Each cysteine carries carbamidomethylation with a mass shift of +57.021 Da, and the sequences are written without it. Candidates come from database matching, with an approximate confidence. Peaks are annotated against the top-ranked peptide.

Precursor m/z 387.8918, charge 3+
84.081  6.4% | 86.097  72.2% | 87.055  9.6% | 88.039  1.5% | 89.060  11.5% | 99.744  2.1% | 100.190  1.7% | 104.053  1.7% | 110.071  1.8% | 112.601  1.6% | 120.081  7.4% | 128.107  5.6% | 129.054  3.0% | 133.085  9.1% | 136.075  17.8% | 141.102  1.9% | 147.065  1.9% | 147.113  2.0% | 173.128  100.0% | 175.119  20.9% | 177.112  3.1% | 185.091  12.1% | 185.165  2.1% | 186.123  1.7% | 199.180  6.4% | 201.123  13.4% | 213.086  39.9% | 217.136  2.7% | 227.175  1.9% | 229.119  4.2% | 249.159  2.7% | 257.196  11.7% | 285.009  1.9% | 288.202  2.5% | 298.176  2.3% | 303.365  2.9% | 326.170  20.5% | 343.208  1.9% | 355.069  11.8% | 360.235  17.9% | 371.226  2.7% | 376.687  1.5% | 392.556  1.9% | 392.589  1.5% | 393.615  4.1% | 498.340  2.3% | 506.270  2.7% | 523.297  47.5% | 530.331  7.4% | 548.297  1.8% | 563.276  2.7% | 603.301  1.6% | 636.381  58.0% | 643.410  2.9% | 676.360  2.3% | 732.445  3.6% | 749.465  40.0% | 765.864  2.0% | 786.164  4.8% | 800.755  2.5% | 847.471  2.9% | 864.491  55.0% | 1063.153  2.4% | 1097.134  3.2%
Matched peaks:
175.119	y1
360.235	y3
523.297	y4
636.381	y5
749.465	y6
864.491	y7
201.123	b2
298.176	b3
343.208	y3-NH3
506.270	y4-NH3
732.445	y6-NH3
847.471	y7-NH3
173.128	a2
185.091	internal PD-CO
186.123	internal GK
199.180	internal IL-CO
213.086	internal PD
227.175	internal IL
229.119	internal DI
326.170	internal LPD
84.081	Imm-K-NH3
86.097	Imm-L/I
88.039	Imm-D
136.075	Imm-Y
Assignment: SLPDILYGKR
Estimated probability: 0.99
Other possibilities: none found
Modified residues: none | Elemental formula: C53H88N14O15 | Backbone bonds with an ion: 7 of 9 | Organism: Schistosoma mansoni | Order taken from the database: S1-L2, G8-K9

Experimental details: Material from Schistosoma mansoni was analysed. Experimental condition: material: esophageal fragment of adult worm; time: adult, 45 days after mouse infection. Proteins were subjected to digestion with trypsin. The instrument in this experiment was Q Exactive HF.